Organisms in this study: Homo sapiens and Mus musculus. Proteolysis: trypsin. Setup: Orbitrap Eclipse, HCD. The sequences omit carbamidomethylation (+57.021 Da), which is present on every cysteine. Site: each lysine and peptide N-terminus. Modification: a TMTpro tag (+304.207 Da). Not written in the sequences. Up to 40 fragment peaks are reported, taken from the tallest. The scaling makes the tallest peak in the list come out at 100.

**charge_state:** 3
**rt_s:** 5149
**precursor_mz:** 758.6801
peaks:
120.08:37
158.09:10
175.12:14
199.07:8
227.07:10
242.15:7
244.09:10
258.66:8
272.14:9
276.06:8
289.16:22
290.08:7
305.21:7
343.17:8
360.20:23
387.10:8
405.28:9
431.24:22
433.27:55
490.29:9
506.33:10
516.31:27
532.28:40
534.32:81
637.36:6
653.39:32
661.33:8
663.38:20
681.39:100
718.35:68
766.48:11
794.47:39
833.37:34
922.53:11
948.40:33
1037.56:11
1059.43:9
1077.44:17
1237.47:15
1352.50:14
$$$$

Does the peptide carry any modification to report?
No modification to report.

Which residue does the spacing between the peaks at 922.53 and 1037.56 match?
Difference 115.03, in line with aspartate (D) (residue mass 115.03).

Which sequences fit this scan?
* QTFLQDCEDDGETAAGGR | firm

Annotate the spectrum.
- y1, 175.12
- y3, 289.16
- y4, 360.20
- y5, 431.24
- y6, 532.28
- y7, 661.33
- y8, 718.35
- y9, 833.37
- y10, 948.40
- y11, 1077.44
- y12, 1237.47
- y13, 1352.50
- b1, 433.27
- b2, 534.32
- b3, 681.39
- b4, 794.47
- b5, 922.53
- b6, 1037.56
- y1-NH3, 158.09
- y3-NH3, 272.14
- y4-NH3, 343.17
- y11-H2O, 1059.43
- b2-H2O, 516.31
- b3-H2O, 663.38
- a1, 405.28
- a2, 506.33
- a3, 653.39
- a4, 766.48
- int. LQ, 242.15
- int. QD, 244.09
- int. DC, 276.06
- int. CE, 290.08
- F immonium, 120.08
- whole tag, 305.21

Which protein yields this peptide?
Protein IMPACT (IMPACT, Q9P2X3, Homo sapiens), residues 230 to 247 (other genes whose proteins hold it: 1).

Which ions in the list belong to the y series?
y1, y3, y4, y5, y6, y7, y8, y9, y10, y11, y12 and y13.